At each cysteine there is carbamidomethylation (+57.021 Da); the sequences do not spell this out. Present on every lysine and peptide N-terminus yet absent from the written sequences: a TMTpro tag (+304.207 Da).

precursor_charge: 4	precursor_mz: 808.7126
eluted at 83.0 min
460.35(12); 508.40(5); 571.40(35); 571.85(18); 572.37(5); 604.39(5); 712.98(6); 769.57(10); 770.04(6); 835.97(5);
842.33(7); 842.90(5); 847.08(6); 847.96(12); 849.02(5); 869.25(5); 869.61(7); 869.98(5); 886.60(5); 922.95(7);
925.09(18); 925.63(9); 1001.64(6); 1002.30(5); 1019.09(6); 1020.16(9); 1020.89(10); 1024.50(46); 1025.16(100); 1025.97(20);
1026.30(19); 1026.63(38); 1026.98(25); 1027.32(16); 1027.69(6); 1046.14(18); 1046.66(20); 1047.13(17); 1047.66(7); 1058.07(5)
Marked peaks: 460.35 -> y4, 604.39 -> y8²⁺, 847.96 -> y12²⁺, 1046.14 -> y16²⁺, 571.40 -> b5²⁺, 712.98 -> b8²⁺ +PGE, 769.57 -> b9²⁺ +L, 925.09 -> b17³⁺, 1020.16 -> b20³⁺ +TIA
Peptide: YAGLKPGELPTCESLKDTIAR
ID confidence: fairly confident
PTMs: only the fixed ones; Chemical formula: C125[13C]21H242N30[15N]6O42S; Calculated monoisotopic mass: 3230.8155 Da; Mass error: +1.8 ppm; Matched intensity: 22%; Cleavages seen: 6 of 20; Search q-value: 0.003; Species: Macaca mulatta

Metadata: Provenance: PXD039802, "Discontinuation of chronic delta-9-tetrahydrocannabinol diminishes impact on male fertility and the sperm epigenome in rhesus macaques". The sample analysed here came from Macaca mulatta. Conditions of this sample: run type: fraction series; material: seminal fluid; mixed conditions: pre-THC, moderate THC, heavy THC and post-discontinuation samples plus pooled reference. The peptides come from proteins digested with trypsin. The instrument was Orbitrap Fusion. Fragment masses are of low resolution, good to about 0.5 m/z.